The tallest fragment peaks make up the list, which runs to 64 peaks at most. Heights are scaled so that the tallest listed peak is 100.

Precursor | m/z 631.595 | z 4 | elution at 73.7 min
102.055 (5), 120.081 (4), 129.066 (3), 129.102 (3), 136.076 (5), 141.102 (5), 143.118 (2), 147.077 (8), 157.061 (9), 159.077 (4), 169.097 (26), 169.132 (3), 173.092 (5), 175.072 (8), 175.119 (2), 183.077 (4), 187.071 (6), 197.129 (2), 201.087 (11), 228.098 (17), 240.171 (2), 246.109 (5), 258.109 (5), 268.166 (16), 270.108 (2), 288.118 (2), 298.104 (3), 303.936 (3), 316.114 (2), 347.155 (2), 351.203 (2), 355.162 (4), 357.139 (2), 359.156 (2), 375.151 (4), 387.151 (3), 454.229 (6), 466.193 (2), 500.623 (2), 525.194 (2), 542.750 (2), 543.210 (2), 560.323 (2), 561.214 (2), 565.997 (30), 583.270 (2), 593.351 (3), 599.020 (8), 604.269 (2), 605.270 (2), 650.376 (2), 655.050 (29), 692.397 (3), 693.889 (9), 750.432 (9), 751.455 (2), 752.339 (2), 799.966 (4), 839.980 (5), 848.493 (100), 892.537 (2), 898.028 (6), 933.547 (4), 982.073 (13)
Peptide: SSAEGEPAVPVLSNHRPPQPLKGR
Confidence: near certain, 99%
PTMs: none; Calculated monoisotopic mass: 2522.3354 Da; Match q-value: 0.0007; Observed mass: 2522.351 Da; Termini: one end was not made by the enzyme
Interpreted peaks:
102.055 5 immonium E
120.081 4 n/a
129.066 3 n/a
129.102 3 n/a
136.076 5 n/a
141.102 5 PA-28 internal
143.118 2 n/a
147.077 8 a2
157.061 9 b2-18
159.077 4 SA internal
169.097 26 PA internal
169.132 3 VP-28 internal
173.092 5 AE-28 internal
175.072 8 b2
175.119 2 y1
183.077 4 AE-18 internal
187.071 6 EG internal
197.129 2 VP internal
201.087 11 AE internal
228.098 17 b3-18
240.171 2 n/a
246.109 5 b3
258.109 5 AEG internal
268.166 16 PAV internal
270.108 2 SAE-18 internal
288.118 2 SAE internal
298.104 3 EGE-18 internal
303.936 3 n/a
316.114 2 EGE internal
347.155 2 a4
351.203 2 n/a
355.162 4 GEPA internal
357.139 2 b4-18
359.156 2 n/a
375.151 4 b4
387.151 3 AEGE internal
454.229 6 n/a
466.193 2 n/a
500.623 2 y13(3+)
525.194 2 n/a
542.750 2 n/a
543.210 2 b6-18
560.323 2 n/a
561.214 2 b6
565.997 30 y15(3+)
583.270 2 n/a
593.351 3 y10(2+)
599.020 8 y16(3+)
604.269 2 n/a
605.270 2 n/a
650.376 2 y11(2+)
655.050 29 y18(3+)
692.397 3 n/a
693.889 9 y12(2+)
750.432 9 y13(2+)
751.455 2 n/a
752.339 2 n/a
799.966 4 y14(2+)
839.980 5 y15-17(2+)
848.493 100 y15(2+)
892.537 2 y8
898.028 6 y16(2+)
933.547 4 y17(2+)
982.073 13 y18(2+)

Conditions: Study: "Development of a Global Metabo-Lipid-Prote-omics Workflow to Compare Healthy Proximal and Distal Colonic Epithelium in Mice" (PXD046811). Sampled organism(s): Mus musculus. Sample details: genotype: wild type; health: healthy. The peptides come from proteins digested with trypsin. Acquisition: HCD on Q Exactive HF-X.